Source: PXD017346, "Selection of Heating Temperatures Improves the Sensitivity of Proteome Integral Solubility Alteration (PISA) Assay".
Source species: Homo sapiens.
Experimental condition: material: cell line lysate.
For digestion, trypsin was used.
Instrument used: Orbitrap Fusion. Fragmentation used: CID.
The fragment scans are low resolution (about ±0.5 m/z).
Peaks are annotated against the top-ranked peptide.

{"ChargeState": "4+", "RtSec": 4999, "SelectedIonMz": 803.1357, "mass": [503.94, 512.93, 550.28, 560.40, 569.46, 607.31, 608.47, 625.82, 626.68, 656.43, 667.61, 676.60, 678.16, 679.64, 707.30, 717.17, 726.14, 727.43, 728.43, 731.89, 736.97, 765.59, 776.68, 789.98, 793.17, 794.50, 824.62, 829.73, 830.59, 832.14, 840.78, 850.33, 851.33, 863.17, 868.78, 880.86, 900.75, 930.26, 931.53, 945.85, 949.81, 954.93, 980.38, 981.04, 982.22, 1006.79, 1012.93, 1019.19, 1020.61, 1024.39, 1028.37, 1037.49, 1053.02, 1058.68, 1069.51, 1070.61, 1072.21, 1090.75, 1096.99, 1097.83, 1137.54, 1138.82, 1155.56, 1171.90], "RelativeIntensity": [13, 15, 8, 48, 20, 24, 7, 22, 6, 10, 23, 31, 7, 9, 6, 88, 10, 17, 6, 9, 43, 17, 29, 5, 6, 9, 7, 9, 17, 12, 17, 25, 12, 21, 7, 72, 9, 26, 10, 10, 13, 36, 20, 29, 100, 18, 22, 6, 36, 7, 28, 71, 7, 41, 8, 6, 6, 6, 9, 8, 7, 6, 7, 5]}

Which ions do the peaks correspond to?
550.28 → y_4
607.31 → y_5
608.47 → y_5 M+1
678.16 → y_6
707.30 → b_4
765.59 → y_14++
793.17 → y_7
829.73 → y_15++
840.78 → b_13++
850.33 → y_8
851.33 → y_8 M+1
880.86 → y_16++
930.26 → y_17++
954.93 → b_15++
980.38 → y_18++
1024.39 → b_7
1137.54 → b_8
1155.56 → y_11

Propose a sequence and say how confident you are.
(+229.16)-YDQATDTILTVTENIFSSMGDAGEM(+15.99)VR (confidence 99%)

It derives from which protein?
Talin-1 (TLN1, Q9Y490), residues 798 to 824.

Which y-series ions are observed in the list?
y4, y5, y6, y7, y8, y11, y14, y15, y16, y17 and y18.